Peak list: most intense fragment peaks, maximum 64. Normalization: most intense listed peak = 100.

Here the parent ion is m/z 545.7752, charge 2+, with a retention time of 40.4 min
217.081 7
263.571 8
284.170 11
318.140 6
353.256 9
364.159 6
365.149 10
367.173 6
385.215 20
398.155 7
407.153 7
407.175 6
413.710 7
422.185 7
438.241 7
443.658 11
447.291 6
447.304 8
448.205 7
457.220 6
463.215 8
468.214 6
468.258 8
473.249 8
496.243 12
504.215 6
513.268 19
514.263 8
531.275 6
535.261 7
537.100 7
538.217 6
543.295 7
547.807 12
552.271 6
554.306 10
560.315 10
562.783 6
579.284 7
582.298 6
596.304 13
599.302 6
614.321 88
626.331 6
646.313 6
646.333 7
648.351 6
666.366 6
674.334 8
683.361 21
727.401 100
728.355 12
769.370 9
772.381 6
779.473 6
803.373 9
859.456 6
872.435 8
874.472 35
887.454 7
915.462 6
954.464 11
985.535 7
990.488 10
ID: TDFLTQTHK
Chance of being right: 0.99
Chemical formula: C48H75N13O16
Mass error: -8.8 ppm
Intensity explained: 44%
Backbone bonds with an ion: 6 of 8
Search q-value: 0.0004
Cleavage: one end was not made by the enzyme
Stretches of unproven order: T1-D2, H8-K9
Peaks accounted for: y6+ at 727.401, y5+ at 614.321, y7+ at 874.472, y3+ at 385.215, y4+ at 513.268, y5-H2O+ at 596.304, y4-NH3+ at 496.243, y2+ at 284.170, b2+ at 217.081, int. TQTH at 468.214, int. QTH at 367.173

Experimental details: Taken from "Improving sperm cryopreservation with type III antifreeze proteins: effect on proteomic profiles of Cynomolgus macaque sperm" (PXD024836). The sample: organism: Macaca fascicularis; material: sperm. The protein sample was treated with trypsin for digestion. Instrument: timsTOF Pro.